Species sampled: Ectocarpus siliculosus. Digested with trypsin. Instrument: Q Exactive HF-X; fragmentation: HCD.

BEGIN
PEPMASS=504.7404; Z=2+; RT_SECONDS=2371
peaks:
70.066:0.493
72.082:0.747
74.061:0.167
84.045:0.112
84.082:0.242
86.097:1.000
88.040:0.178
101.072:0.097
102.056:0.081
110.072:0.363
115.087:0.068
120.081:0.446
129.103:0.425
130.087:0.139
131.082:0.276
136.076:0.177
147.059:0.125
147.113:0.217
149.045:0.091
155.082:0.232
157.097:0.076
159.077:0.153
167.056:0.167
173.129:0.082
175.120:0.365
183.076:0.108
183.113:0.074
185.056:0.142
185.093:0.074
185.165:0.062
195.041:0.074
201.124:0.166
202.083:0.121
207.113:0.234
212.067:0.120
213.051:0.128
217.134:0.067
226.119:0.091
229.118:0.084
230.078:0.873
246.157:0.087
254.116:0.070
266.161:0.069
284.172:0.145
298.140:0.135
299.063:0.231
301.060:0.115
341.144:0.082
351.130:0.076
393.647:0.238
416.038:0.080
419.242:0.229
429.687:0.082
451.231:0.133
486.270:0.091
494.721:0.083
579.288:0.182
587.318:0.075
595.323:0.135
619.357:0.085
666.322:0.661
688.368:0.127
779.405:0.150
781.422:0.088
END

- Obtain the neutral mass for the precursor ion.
  1007.466 Da, i.e. (m/z − 1.00728) × 2.

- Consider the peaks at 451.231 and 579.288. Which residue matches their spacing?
  Gap: 128.057 | Match: glutamine (Q) | Residue mass: 128.059

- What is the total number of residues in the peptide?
  It has 8 residues.

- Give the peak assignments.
  Imm-E-18 at 84.045, Imm-L/I at 86.097, a1 at 88.040, Imm-Q at 101.072, Imm-E at 102.056, Imm-F at 120.081, y1 at 175.120, a2 at 202.083, b2-18 at 212.067, b2-17 at 213.051, b2 at 230.078, y3 at 451.231, y4 at 579.288, y5 at 666.322, y6 at 779.405

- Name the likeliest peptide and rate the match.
  DNISQFER
Estimated confidence: 99%

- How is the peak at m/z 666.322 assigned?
  Peak m/z 666.322 -> y5: the last 5 residues (SQFER), charge 1+.

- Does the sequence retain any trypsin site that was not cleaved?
  It has none.

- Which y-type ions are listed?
  y1, y3, y4, y5 and y6.